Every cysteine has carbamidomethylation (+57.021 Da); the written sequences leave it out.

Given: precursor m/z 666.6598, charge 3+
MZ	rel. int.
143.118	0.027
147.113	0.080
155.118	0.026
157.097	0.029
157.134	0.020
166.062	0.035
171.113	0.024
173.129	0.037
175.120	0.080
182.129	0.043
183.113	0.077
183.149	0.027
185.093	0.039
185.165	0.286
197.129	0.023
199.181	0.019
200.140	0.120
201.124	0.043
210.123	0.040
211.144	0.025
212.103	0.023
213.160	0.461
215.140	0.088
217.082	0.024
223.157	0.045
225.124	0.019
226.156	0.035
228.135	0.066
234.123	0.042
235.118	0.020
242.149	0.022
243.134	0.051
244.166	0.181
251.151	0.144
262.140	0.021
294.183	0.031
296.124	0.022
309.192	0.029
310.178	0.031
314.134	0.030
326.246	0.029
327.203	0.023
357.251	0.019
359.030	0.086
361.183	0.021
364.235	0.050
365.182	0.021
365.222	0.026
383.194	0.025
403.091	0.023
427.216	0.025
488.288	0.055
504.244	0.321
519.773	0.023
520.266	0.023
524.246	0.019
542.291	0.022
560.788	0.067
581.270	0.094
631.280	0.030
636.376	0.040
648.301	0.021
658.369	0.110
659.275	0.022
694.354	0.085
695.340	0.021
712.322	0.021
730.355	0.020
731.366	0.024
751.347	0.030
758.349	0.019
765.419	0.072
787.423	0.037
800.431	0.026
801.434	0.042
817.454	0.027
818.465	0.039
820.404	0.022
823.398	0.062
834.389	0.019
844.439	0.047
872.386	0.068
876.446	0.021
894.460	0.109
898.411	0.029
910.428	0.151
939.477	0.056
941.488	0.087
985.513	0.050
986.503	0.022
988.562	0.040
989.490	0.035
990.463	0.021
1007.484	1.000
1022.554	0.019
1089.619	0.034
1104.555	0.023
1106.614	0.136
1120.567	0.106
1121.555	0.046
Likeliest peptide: LHIIEVGTPPTGNQPFPK, carrying an iron(III) ion in place of three protons (+52.911 Da) at an undetermined site
Conf.: low, 40%
Other candidates: something unlisted, low, 60%
Labelled peaks:
  147.113 y1
  223.157 a2
  226.156 y2-18
  244.166 y2
  251.151 b2
  364.235 b3
  488.288 y4
  631.280 a5
  659.275 b5
  758.349 b6
  985.513 y9

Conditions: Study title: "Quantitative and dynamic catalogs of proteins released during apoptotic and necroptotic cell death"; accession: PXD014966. The sample material stems from Homo sapiens. Conditions of this sample: time: 7 h; method: label-free. Cleavage enzyme: trypsin. MS/MS fragmentation: HCD.